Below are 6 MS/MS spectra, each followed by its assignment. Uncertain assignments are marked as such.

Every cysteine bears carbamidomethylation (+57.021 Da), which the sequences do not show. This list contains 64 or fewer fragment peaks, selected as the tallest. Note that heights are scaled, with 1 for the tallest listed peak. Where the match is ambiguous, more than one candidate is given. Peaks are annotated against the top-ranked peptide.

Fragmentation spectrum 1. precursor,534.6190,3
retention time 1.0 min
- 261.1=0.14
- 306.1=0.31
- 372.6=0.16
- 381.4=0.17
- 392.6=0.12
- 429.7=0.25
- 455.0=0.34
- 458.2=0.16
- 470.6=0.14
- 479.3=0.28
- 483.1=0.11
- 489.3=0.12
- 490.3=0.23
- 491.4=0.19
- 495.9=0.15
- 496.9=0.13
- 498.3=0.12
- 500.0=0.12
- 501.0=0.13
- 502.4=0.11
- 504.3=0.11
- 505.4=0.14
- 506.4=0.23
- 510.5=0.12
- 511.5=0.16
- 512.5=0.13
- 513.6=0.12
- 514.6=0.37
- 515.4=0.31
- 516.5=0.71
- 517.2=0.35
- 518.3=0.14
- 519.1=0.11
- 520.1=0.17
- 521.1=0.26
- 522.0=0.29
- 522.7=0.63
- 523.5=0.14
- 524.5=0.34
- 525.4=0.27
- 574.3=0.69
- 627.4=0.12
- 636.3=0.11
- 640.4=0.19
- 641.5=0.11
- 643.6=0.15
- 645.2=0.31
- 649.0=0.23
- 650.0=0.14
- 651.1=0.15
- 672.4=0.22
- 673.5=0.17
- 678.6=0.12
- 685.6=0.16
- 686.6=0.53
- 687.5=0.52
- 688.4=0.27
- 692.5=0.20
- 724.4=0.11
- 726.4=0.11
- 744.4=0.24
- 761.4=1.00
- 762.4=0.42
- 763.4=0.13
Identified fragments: 574.3 -> y5, 479.3 -> y9 2+, 651.1 -> y12 2+ +ETI, 458.2 -> b9 2+, 514.6 -> b10 2+ +I, 627.4 -> b6-H2O, 372.6 -> y7 2+ or b7 2+, 429.7 -> y8 2+ or b8 2+, 744.4 -> y7 or b7
Match: VTTETIVNGINDGLR
P(correct): 90%
Other candidates: none found
Mass error: -4.3 ppm
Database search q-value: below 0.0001

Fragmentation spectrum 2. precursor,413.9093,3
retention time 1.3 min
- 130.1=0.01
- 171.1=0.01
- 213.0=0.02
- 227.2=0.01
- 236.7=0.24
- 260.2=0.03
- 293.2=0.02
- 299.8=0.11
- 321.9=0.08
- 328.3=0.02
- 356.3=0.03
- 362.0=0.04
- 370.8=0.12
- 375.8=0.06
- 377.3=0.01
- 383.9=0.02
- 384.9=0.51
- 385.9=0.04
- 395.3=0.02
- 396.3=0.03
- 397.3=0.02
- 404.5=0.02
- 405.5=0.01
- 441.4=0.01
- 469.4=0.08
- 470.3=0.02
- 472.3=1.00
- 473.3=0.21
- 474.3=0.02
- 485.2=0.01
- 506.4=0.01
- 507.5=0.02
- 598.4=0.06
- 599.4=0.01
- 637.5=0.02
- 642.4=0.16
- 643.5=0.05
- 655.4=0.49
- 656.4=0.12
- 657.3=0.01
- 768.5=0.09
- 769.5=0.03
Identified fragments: 260.2 -> y2 +LK, 472.3 -> y4 +PD, 236.7 -> y4 2+, 642.4 -> y6 +GL, 321.9 -> y6 2+, 356.3 -> b3 +ILE, 469.4 -> b4 +I, 598.4 -> b5 +E, 299.8 -> b5 2+, 655.4 -> b6 +G, 768.5 -> b7 +L, 384.9 -> b7 2+, 637.5 -> b6-H2O, 375.8 -> b7-H2O 2+, 470.3 -> b4 iso1, 473.3 -> y4 iso1, 599.4 -> b5 iso1, 643.5 -> y6 iso1, 656.4 -> b6 iso1, 769.5 -> b7 iso1
Match: ILEIEGLPDLK
P(correct): 99%
Other candidates: none found
Mass error: -4.9 ppm
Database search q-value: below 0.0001

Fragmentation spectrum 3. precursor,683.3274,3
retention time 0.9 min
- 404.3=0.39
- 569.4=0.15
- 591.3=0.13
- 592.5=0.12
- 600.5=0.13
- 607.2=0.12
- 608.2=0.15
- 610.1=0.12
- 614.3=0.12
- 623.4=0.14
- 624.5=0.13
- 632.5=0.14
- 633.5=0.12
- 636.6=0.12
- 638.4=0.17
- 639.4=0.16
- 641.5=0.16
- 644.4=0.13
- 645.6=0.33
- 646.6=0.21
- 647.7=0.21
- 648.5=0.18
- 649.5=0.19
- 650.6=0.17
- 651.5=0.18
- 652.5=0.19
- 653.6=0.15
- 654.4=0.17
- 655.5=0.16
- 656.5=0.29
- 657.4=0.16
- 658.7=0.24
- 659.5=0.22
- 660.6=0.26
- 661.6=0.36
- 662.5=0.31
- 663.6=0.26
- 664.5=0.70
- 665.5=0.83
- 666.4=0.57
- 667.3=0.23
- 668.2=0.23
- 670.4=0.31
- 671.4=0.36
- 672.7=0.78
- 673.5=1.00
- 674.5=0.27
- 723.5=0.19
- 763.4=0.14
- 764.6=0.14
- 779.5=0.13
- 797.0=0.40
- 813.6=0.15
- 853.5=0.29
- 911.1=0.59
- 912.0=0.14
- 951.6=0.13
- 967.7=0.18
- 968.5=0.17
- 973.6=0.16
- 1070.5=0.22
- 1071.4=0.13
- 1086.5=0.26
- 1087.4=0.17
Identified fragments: 404.3 -> y6 2+, 723.5 -> y12 2+, 797.0 -> y13 2+ +M(ox), 853.5 -> y14 2+ +L, 911.1 -> y15 2+ +D, 645.6 -> y16 3+ +N, 813.6 -> b14 2+, 951.6 -> b16 2+ +FE
Match: LNDLM(ox)ESHIGDIRDFEK
P(correct): 90%
Other candidates: none found
Mass error: -3.7 ppm
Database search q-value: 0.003

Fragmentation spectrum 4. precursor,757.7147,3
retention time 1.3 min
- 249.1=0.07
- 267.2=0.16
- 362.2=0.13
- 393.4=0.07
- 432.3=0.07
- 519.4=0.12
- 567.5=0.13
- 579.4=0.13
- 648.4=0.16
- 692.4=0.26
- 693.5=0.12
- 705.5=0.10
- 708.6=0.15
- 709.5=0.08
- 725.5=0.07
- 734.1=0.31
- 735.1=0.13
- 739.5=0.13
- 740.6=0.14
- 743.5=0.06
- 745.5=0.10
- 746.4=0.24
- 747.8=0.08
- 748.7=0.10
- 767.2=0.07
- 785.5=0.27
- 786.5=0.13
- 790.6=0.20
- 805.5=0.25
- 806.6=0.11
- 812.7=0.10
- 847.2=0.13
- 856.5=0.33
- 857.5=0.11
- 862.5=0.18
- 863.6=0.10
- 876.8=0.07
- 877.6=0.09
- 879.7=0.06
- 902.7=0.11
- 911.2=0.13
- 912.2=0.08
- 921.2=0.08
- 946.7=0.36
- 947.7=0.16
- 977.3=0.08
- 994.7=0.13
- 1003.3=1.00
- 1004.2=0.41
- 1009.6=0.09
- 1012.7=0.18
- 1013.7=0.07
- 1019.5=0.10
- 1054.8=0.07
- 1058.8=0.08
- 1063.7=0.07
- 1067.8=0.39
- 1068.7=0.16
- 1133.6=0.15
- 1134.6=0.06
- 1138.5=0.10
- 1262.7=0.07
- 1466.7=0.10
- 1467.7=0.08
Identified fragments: 432.3 -> y4, 519.4 -> y5 +S, 648.4 -> y6 +E, 785.5 -> y7 +H, 393.4 -> y7 2+, 856.5 -> y8 +A, 1019.5 -> y9 +Y, 1133.6 -> y10 +N, 567.5 -> y10 2+, 1262.7 -> y11 +E, 705.5 -> y12 2+ +F, 1466.7 -> y13 +G, 734.1 -> y13 2+, 790.6 -> y14 2+ +L, 847.2 -> y15 2+ +L, 911.2 -> y16 2+ +Q, 946.7 -> y17 2+ +A, 1003.3 -> y18 2+ +L, 1067.8 -> y19 2+ +E, 267.2 -> b2 +HE, 579.4 -> b5 +LAQ, 692.4 -> b6 +L, 805.5 -> b7 +L, 862.5 -> b8 +G, 1009.6 -> b9 +F, 1138.5 -> b10 +E, 708.6 -> b12 2+ +NY, 812.7 -> b14 2+ +AH, 876.8 -> b15 2+ +E, 977.3 -> b17 2+ +SL, 1012.7 -> b18 2+ +A, 1058.8 -> y19-H2O 2+, 249.1 -> b2-H2O, 362.2 -> b3-H2O, 693.5 -> b6 iso1, 786.5 -> y7 iso1, 806.6 -> b7 iso1, 857.5 -> y8 iso1, 863.6 -> b8 iso1, 1134.6 -> y10 iso1, 1467.7 -> y13 iso1
Match: HELAQLLGFENYAHESLATK
P(correct): 99%
Other candidates: none found
Mass error: -4.8 ppm
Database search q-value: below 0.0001

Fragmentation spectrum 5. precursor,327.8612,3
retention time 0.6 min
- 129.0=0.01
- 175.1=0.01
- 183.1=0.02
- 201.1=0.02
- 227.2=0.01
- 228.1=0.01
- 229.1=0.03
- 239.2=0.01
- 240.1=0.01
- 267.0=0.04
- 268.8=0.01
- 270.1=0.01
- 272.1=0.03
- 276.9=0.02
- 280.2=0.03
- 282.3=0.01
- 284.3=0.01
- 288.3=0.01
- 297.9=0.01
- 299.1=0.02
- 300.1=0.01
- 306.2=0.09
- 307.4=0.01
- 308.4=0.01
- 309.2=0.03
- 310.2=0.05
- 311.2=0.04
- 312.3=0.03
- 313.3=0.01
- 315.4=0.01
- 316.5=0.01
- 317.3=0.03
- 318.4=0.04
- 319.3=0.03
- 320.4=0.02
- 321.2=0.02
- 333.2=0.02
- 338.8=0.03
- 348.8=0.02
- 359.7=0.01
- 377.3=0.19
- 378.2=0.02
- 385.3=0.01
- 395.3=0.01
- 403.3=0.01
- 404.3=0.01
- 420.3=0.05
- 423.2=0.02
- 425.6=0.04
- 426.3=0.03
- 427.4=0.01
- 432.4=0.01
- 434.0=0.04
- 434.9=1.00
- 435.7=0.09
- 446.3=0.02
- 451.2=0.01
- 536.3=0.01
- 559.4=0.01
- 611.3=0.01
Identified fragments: 333.2 -> y3 +SVK, 280.2 -> y5 2+ +LI, 348.8 -> y6 2+ +H, 377.3 -> y7 2+ +G, 434.9 -> y8 2+ +D, 229.1 -> b2 +ID, 201.1 -> a2
Match: IDGHLISVK
P(correct): 99%
Other candidates: none found
Mass error: -3.8 ppm
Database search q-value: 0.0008

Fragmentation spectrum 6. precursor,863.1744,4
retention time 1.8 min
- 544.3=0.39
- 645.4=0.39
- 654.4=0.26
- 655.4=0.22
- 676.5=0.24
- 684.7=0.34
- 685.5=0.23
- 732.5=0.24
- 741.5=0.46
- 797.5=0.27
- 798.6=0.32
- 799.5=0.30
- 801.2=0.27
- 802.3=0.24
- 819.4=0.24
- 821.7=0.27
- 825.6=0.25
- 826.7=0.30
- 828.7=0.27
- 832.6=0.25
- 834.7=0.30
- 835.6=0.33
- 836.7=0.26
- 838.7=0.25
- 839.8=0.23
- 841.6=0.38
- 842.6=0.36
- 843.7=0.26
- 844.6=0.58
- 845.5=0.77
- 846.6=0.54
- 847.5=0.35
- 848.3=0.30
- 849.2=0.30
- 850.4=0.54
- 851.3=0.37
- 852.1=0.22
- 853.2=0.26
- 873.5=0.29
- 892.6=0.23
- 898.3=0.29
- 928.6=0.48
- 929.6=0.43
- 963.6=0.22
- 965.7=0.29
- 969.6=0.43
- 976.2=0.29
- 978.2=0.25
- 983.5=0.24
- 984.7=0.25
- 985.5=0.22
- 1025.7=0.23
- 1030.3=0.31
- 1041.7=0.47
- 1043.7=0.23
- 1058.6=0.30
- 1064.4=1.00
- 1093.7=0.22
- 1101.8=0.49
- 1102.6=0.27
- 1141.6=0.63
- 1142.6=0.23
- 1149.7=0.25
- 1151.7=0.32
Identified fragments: 544.3 -> y5, 645.4 -> y6 +T, 873.5 -> y8 +DL, 1041.7 -> y18 2+, 1030.3 -> b19 2+, 1151.7 -> b21 2+ +QD
Match: DVPGHTSFTNAQLLDIM(ox)MAQDFQDLTGQVIK
P(correct): 70%
Other candidates: DVPGHTSFTNAQLLDIMM(ox)AQDFQDLTGQVIK, 20%
Localization is not certain.

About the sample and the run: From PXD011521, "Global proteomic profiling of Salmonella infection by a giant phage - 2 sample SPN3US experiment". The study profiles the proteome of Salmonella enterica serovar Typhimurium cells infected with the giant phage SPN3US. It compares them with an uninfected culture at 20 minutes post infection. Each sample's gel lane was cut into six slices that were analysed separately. Cells pelleted and boiled in SDS buffer; SDS-PAGE with six gel slices per lane; TCEP reduction, iodoacetamide alkylation, trypsin digestion; label-free HPLC-ESI-MS/MS on an LTQ Orbitrap Velos Pro. The proteins underwent trypsin digestion. Instrument = LTQ Orbitrap Velos. Fragments were measured at unit resolution, so match them within 0.5 m/z.